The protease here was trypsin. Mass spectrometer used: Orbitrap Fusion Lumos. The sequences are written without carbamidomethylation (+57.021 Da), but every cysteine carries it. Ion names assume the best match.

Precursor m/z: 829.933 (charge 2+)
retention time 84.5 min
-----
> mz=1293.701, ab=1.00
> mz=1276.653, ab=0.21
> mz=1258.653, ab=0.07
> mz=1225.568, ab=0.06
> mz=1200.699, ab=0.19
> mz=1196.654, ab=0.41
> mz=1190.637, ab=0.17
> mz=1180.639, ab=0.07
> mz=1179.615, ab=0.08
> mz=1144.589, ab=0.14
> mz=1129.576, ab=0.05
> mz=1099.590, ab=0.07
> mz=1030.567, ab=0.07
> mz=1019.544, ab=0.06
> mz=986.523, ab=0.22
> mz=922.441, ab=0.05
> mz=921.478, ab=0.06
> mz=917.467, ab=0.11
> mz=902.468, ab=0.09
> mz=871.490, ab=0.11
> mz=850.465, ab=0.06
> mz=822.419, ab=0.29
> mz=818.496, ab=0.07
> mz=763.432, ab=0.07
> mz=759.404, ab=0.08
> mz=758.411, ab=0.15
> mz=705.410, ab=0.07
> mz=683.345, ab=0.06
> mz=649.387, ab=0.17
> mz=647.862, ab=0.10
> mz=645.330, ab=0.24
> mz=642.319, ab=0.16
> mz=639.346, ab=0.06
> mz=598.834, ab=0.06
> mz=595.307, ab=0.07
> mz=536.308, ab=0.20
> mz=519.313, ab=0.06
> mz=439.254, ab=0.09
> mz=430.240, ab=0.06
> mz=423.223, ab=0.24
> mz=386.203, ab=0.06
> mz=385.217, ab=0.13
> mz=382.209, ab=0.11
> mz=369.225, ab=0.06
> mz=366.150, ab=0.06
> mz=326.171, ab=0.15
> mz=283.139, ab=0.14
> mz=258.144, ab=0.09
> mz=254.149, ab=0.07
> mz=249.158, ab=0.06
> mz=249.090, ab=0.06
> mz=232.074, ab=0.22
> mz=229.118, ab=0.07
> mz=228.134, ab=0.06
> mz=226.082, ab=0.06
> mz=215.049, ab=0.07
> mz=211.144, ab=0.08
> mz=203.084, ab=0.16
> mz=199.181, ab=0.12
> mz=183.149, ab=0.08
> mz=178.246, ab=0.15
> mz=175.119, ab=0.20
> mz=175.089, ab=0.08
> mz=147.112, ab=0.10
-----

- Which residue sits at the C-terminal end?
  Lysine [K].

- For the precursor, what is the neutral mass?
  The expression (m/z − 1.00728) × 2 evaluates to 1657.851 Da.

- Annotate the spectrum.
  y1 +K	147.11
y5	645.33
y6 +I	758.41
y7 +I	871.49
y8 +D	986.52
y9 +L	1099.59
y10 +P	1196.65
y10²⁺	598.83
y11 +P	1293.70
b2 +MA	203.08
b3 +Y	366.15
y2-NH3	258.14
y3-H2O	385.22
y3-NH3	386.20
y10-NH3	1179.62
a2	175.09
internal PLD	326.17
internal PPLD	423.22
internal PLDI	439.25
internal PPLDI	536.31
internal PPLDII	649.39

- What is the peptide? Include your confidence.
  MAYPPLDIINQQQK
Match probability: 99%

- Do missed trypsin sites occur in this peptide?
  None present.

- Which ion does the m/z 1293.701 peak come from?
  The ion y11 accounts for m/z 1293.701: the last 11 residues (PPLDIINQQQK), charge 1+.